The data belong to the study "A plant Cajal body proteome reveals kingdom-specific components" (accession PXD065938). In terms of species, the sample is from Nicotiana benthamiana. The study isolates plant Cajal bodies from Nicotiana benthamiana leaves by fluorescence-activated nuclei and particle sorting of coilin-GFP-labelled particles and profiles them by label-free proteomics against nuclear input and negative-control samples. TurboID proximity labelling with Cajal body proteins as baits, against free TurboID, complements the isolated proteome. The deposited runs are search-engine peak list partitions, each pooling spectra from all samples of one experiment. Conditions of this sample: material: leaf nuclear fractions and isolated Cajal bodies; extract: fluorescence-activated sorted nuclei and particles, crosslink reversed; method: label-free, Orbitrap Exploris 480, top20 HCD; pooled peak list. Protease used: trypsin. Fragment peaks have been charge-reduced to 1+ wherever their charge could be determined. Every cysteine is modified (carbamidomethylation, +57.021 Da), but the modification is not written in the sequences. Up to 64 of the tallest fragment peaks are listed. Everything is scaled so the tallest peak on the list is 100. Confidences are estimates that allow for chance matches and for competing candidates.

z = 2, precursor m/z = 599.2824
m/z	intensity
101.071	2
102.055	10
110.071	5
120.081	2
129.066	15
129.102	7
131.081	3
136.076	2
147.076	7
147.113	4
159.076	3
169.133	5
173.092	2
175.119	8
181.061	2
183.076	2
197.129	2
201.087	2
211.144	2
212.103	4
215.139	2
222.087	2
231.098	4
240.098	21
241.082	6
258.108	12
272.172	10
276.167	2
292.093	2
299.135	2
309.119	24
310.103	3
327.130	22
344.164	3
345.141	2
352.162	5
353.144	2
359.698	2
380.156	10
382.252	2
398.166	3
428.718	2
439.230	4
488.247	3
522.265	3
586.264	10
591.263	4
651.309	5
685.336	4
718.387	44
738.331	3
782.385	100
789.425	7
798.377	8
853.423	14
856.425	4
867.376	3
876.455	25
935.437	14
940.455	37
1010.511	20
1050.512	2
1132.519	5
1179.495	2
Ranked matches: {"EQSAPVM[+15.9949]YTR": "high"}
Molecular formula: C50H80N14O18S | Monoisotopic mass: 1196.5496 Da | Precursor mass error: +0.6 ppm | Bond coverage: 8 of 9 | Stretches of unproven order: E1-Q2
Peak assignments: 101.071 (immonium Q), 102.055 (a_1), 131.081 (int SA-CO), 136.076 (immonium Y), 159.076 (int SA), 169.133 (int PV-CO), 175.119 (y_1), 197.129 (int PV), 240.098 (b_2-H2O), 241.082 (b_2-NH3), 258.108 (b_2), 276.167 (y_2), 327.130 (b_3-H2O), 344.164 (int PVM[+15.9949]), 345.141 (b_3), 398.166 (b_4-H2O), 439.230 (y_3), 522.265 (y_4-CH4SO), 586.264 (y_4), 685.336 (y_5), 718.387 (y_6-CH4SO), 782.385 (y_6), 789.425 (y_7-CH4SO), 853.423 (y_7), 876.455 (y_8-CH4SO), 940.455 (y_8), 1050.512 (y_9-H2O)